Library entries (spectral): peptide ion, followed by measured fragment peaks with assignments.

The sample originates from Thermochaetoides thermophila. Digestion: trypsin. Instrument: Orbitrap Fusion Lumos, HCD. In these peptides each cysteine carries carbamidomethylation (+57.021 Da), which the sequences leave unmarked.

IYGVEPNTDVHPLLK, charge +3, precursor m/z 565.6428
183.149 25 internal-PL-28
201.123 17 internal-VE-28
211.144 13 internal-PL
212.103 14 internal-PN
221.092 16 internal-YG
229.118 11 internal-VE
235.107 26
249.159 100 a2
260.197 13 y2
277.155 26 b2
320.160 14 internal-YGV
334.176 20 b3
449.203 11 internal-YGVE
470.333 52 y4
489.257 14
558.314 15 y10-18^2+
558.809 16 y10-17^2+
567.319 98 y10^2+
589.382 8
596.635 8
607.393 19 y5
622.835 43 y11-18^2+
636.323 11
664.305 18 internal-PNTDVH
706.461 19 y6
733.883 18
775.336 8
815.414 9
821.487 16 y7
830.480 12
843.925 21
894.449 32
922.535 25 y8
929.549 21
931.462 19
950.992 10
987.525 8
1036.578 16 y9
1116.606 9 y10-17
1133.630 89 y10
How sure: high